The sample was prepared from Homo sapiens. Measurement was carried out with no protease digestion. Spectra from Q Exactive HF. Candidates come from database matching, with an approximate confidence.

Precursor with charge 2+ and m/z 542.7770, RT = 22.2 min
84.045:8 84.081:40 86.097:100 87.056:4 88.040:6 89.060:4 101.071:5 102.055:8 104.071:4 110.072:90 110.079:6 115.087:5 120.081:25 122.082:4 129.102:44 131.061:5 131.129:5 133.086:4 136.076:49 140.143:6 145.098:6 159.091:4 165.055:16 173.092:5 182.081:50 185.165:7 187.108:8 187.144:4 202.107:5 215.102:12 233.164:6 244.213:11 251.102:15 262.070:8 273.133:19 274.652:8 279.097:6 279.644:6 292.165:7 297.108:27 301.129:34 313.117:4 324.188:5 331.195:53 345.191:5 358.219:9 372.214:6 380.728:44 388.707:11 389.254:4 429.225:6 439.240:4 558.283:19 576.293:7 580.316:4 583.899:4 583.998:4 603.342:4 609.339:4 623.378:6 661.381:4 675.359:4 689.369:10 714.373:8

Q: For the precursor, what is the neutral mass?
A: 1083.539 Da; that is (m/z − 1.00728) times 2.

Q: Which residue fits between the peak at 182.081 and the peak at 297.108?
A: Delta = 115.027; match: aspartate (D) (residue mass 115.027).

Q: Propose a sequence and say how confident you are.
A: HYKFIVDY
Confidence: 99%

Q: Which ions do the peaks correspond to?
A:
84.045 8 unassigned
84.081 40 K-NH3 immonium
86.097 100 L/I immonium
87.056 4 unassigned
88.040 6 D immonium
89.060 4 unassigned
101.071 5 unassigned
102.055 8 unassigned
104.071 4 unassigned
110.072 90 H immonium
110.079 6 unassigned
115.087 5 unassigned
120.081 25 F immonium
122.082 4 unassigned
129.102 44 unassigned
131.061 5 unassigned
131.129 5 unassigned
133.086 4 unassigned
136.076 49 Y immonium
140.143 6 unassigned
145.098 6 unassigned
159.091 4 unassigned
165.055 16 unassigned
173.092 5 unassigned
182.081 50 y1
185.165 7 unassigned
187.108 8 VD-CO internal
187.144 4 unassigned
202.107 5 unassigned
215.102 12 VD internal
233.164 6 unassigned
244.213 11 unassigned
251.102 15 unassigned
262.070 8 unassigned
273.133 19 a2
274.652 8 unassigned
279.097 6 y2-H2O
279.644 6 b4-H2O^2
292.165 7 YK internal
297.108 27 y2
301.129 34 b2
313.117 4 unassigned
324.188 5 unassigned
331.195 53 unassigned
345.191 5 b5^2
358.219 9 unassigned
372.214 6 unassigned
380.728 44 unassigned
388.707 11 unassigned
389.254 4 KFI internal
429.225 6 b3
439.240 4 unassigned
558.283 19 b4-H2O
576.293 7 b4
580.316 4 unassigned
583.899 4 unassigned
583.998 4 unassigned
603.342 4 unassigned
609.339 4 unassigned
623.378 6 unassigned
661.381 4 a5
675.359 4 unassigned
689.369 10 b5
714.373 8 unassigned